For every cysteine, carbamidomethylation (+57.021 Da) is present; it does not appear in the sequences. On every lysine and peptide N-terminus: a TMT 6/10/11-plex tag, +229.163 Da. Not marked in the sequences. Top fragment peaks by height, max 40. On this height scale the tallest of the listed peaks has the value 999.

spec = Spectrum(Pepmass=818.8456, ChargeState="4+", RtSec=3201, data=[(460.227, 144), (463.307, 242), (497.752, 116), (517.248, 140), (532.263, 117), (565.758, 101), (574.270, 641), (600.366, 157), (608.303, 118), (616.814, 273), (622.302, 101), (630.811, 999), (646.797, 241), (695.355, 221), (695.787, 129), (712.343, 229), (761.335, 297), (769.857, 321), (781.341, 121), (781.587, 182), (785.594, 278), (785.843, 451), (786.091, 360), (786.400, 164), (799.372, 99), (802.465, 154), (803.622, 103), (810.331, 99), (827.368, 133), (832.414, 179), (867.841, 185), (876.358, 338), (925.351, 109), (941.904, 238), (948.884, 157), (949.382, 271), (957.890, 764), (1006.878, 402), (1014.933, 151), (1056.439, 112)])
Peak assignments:
| m/z | ion |
|---|---|
| 460.23 | b6++ |
| 463.31 | y2 |
| 497.75 | y6++ |
| 517.25 | b7++ |
| 532.26 | y7-H3PO4++ |
| 565.76 | b8-NH3++ |
| 574.27 | b8++ |
| 600.37 | y3 |
| 622.30 | b9-NH3++ |
| 630.81 | b9++ |
| 646.80 | y9-H3PO4++ |
| 695.36 | b4 |
| 695.79 | y9++ |
| 712.34 | b10++ |
| 769.86 | b11++ |
| 827.37 | b12++ |
| 832.41 | b5 |
| 867.84 | y12++ |
| 876.36 | y13-H3PO4++ |
| 925.35 | y13++ |
| 941.90 | b14++ |
| 957.89 | y14-H3PO4++ |
| 1006.88 | y14++ |
| 1056.44 | b16++ |
Putative peptide: SNYTHSNNIYDDNDNDS[+79.9663]SCFHSK
Posterior probability: 85%
Lower-ranked matches: SNYTHSNNIYDDNDNDSS[+79.9663]CFHSK [15%]
Modifications: phosphorylation on S17; Formula: C127[13C]8H197N36[15N]2O53PS; Precursor mass error: -0.7 ppm; Explained intensity: 66%; Backbone bonds with an ion: 14 of 22; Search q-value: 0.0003; Taxon: Plasmodium falciparum; Neutral mass: 3271.353 Da

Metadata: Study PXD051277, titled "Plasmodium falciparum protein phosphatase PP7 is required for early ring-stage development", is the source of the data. Biological source: Plasmodium falciparum 3D7. Saponin-lysed schizont pellets, urea lysis, LysC/trypsin digestion, TMT10plex labelling and pooling, SMOAC (TiO2 then Fe-NTA) phosphopeptide enrichment, basic reversed-phase fractionation; Orbitrap Eclipse with HCD MS2 or SPS-MS3 acquisition. Recorded for this sample: strain: 3D7 DiCre PP7-HA:loxP; material: schizonts (saponin-lysed parasite pellet); medium: RPMI 1640 with Albumax II in human erythrocytes; extract: SMOAC phosphopeptide enrichment, basic reversed-phase fractionation; tmt channels: vehicle (DMSO) vs rapamycin-induced PP7 disruption, 5 each; fraction: fraction 4. For digestion, trypsin was used. Spectra were acquired by CID fragmentation; the instrument was Orbitrap Eclipse.